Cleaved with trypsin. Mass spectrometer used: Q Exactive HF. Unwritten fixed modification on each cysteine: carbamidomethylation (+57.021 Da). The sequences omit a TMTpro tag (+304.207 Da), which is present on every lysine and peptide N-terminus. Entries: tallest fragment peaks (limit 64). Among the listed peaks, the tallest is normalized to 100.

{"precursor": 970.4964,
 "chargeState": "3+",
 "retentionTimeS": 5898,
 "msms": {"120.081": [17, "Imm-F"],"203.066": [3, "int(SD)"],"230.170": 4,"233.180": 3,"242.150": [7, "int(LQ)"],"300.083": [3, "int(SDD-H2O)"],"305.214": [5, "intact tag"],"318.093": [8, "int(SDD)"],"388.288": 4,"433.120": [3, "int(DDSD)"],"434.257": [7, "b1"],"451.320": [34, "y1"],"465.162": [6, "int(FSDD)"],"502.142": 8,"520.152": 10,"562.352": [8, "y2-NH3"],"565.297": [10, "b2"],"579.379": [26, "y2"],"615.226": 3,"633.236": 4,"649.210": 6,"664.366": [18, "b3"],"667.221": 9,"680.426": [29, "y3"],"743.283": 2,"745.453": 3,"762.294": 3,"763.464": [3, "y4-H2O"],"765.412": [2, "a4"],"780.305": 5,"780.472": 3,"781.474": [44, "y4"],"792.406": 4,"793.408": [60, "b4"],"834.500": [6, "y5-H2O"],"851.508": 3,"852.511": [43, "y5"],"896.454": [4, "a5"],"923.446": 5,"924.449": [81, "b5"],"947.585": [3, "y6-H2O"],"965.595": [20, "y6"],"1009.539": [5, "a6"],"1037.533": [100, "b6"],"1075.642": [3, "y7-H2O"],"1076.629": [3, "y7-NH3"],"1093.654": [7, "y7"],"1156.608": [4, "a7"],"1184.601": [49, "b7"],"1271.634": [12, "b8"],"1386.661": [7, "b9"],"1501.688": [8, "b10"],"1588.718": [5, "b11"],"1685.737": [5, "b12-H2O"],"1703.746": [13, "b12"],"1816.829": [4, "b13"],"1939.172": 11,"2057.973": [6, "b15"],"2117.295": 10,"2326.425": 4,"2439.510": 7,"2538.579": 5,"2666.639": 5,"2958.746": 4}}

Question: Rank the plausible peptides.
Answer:
- EMVEMLFSDDSDLQLATTQK | 99%

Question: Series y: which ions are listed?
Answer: y1, y2, y3, y4, y5, y6 and y7.

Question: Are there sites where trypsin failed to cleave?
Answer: None present.

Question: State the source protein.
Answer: Importin subunit alpha (Kpna6, Q3KR98), residues 89 to 108.